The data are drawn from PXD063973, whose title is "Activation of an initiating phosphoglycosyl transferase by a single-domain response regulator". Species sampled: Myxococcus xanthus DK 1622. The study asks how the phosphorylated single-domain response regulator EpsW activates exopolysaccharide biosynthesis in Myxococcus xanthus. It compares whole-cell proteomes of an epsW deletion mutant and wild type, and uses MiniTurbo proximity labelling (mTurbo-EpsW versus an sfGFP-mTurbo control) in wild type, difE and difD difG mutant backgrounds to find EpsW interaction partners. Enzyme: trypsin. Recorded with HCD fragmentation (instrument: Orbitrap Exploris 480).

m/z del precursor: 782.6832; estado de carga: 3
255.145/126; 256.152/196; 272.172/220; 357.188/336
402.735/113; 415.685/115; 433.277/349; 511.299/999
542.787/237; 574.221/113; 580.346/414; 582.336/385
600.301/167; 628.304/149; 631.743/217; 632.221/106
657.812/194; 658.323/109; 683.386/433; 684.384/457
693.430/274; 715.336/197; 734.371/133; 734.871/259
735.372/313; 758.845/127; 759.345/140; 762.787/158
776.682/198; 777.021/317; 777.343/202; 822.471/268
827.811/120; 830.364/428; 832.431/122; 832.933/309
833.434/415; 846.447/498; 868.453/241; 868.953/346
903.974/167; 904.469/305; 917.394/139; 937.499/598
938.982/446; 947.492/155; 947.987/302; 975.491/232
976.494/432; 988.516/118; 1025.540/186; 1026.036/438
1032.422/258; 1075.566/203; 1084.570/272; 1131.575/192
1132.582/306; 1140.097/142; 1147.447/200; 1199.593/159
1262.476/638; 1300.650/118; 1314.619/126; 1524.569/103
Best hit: AERPSSSDSDDDFDELFGTKK [very strong]
Modified residues: none
Precursor mass error: -0.7 ppm
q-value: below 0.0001
From protein: Adventurous gliding motility protein AgmX (agmX, Q1D2V2)
Protein positions: 536-556
Fragment matches:
| m/z | ion |
|---|---|
| 357.188 | b3 |
| 402.735 | y7-18^2 |
| 415.685 | b8^2 |
| 433.277 | y4 |
| 542.787 | y9^2 |
| 580.346 | y5 |
| 600.301 | y10^2 |
| 628.304 | b6 |
| 631.743 | b12^2 |
| 657.812 | y11^2 |
| 693.430 | y6 |
| 715.336 | b7 |
| 758.845 | y13^2 |
| 759.345 | y13^2 M+1 |
| 762.787 | b14^2 |
| 776.682 | prec-18^3 |
| 777.021 | prec-18^3 M+1 |
| 822.471 | y7 |
| 830.364 | b8 |
| 917.394 | b9 |
| 937.499 | y8 |
| 1032.422 | b10 |
| 1084.570 | y9 |
| 1147.447 | b11 |
| 1199.593 | y10 |
| 1262.476 | b12 |
| 1314.619 | y11 |
| 1524.569 | b14 |
Likely co-fragmented peptide: GQGPETTIVHHAAPAPVAASVGVEYTAPAAPR, 4+, precursor 781.41. Ions: y2 272.172, y5 511.299, y6 582.336, y7 683.386, y8 846.447, y9 975.491, y11 1131.575